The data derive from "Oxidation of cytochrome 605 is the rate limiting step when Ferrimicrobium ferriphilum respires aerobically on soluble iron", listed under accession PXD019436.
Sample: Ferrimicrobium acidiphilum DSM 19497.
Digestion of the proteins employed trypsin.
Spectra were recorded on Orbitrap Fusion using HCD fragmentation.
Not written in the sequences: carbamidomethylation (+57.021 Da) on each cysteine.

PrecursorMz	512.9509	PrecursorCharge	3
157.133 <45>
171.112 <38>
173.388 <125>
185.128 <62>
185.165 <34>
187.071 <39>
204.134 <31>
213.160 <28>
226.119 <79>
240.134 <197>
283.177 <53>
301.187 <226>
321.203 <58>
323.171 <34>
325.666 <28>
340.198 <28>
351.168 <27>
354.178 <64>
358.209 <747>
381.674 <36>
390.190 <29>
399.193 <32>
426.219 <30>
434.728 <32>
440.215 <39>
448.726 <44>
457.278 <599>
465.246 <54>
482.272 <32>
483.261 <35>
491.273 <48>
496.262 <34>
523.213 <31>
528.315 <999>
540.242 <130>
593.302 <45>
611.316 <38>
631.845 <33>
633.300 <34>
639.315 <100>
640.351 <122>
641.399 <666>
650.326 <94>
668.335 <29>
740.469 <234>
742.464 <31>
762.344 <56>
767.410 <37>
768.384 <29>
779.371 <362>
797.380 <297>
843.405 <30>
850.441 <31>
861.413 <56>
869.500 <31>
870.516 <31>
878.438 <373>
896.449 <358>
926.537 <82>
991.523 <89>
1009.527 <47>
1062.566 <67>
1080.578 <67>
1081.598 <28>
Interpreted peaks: 204.134 -> y2+, 301.187 -> y3+, 358.209 -> y4+, 457.278 -> y5+, 528.315 -> y6+, 641.399 -> y7+, 321.203 -> y7++, 740.469 -> y8+, 869.500 -> y9+, 926.537 -> y10+, 640.351 -> y13++, 483.261 -> b4+, 611.316 -> b5+, 668.335 -> b6+, 797.380 -> b7+, 399.193 -> b7++, 896.449 -> b8+, 448.726 -> b8++, 1009.527 -> b9+, 1080.578 -> b10+, 283.177 -> y3-H2O+, 340.198 -> y4-H2O+, 631.845 -> y13-NH3++, 240.134 -> b2-H2O+, 465.246 -> b4-H2O+, 593.302 -> b5-H2O+, 650.326 -> b6-H2O+, 325.666 -> b6-H2O++, 779.371 -> b7-H2O+, 390.190 -> b7-H2O++, 878.438 -> b8-H2O+, 440.215 -> b8-NH3++, 991.523 -> b9-H2O+, 496.262 -> b9-H2O++, 1062.566 -> b10-H2O+, 157.133 -> int LA-CO, 171.112 -> int AV, 185.128 -> int LA, 185.165 -> int VL-CO, 187.071 -> int GQ[Deamidated], 213.160 -> int VL, 226.119 -> int PQ, 354.178 -> int PQQ, 482.272 -> int KPQQ, 540.242 -> int PQQGQ[Deamidated], 639.315 -> int PQQGQ[Deamidated]V
Hits:
- EKPQQGQ[Deamidated]VLAVGPGK (confidence 0.99)
Modified residues: deamidation on Q7
Calculated mass: 1535.8308 Da
Error: +0.1 ppm
Explained intensity: 91%
Bond coverage: 11 of 14
Protein: Co-chaperonin GroES (groS1, A0A0D8FX15)
Taxon: Ferrimicrobium acidiphilum
Observed mass: 1535.831 Da
Residues whose order the peaks leave open: E1-K2, P3-Q4, G14-K15